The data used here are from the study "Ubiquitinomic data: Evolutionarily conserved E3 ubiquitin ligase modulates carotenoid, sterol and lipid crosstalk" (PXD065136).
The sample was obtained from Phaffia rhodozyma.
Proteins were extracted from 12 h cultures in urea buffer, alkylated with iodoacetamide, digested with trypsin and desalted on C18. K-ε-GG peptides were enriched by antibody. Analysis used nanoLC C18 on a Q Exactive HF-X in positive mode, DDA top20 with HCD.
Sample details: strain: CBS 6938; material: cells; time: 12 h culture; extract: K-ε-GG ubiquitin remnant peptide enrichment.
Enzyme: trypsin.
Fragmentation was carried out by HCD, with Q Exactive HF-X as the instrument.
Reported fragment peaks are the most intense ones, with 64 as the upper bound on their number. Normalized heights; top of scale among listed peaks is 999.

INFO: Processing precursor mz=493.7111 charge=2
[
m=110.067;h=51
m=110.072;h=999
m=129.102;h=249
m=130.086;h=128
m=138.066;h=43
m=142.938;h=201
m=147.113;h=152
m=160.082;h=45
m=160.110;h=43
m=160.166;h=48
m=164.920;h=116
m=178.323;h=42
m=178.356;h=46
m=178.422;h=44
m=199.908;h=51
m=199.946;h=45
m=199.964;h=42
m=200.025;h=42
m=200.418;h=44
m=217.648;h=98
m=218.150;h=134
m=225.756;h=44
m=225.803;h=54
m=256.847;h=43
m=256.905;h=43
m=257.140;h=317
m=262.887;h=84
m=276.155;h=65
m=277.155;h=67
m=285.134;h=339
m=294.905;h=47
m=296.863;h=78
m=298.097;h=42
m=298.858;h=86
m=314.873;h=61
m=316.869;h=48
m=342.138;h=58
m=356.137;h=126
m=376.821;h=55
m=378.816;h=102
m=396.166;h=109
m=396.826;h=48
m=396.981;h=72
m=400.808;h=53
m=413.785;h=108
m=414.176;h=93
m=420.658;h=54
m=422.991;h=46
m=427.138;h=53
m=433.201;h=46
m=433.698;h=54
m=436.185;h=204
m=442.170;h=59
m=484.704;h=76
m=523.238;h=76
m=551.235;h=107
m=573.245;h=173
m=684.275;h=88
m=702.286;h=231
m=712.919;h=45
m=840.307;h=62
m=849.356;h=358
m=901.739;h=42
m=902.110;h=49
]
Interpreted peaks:
| m/z | ion |
|---|---|
| 110.072 | immonium H |
| 849.356 | y6 |
| 285.134 | b2 |
| 257.140 | a2 |
| 129.102 | y1-H2O |
| 702.286 | y5 |
| 436.185 | y3 |
| 573.245 | y4 |
| 147.113 | y1 |
| 130.086 | y1-NH3 |
| 356.137 | b5++ |
| 396.166 | b3-H2O |
| 551.235 | b4 |
| 414.176 | b3 |
| 684.275 | y5-H2O |
| 484.704 | parent-H2O++ |
| 523.238 | a4 |
| 276.155 | y2 |
| 840.307 | b6 |
| 420.658 | b6++ |
| 427.138 | internal EHC[Carbamidomethyl] |
| 298.097 | internal HC[Carbamidomethyl] |
Interpretation: HFEHC[Carbamidomethyl]EK (prob. 99%)
Mods: carbamidomethylation on C5
Theoretical neutral mass: 985.4076 Da
Mass error: +0.0 ppm
Explained intensity: 61%
Bonds covered: 6 of 6
Source protein: Non-heme 11 kDa protein of cytochrome bc1 complex (A0A0F7SNS1)
Location: 87-93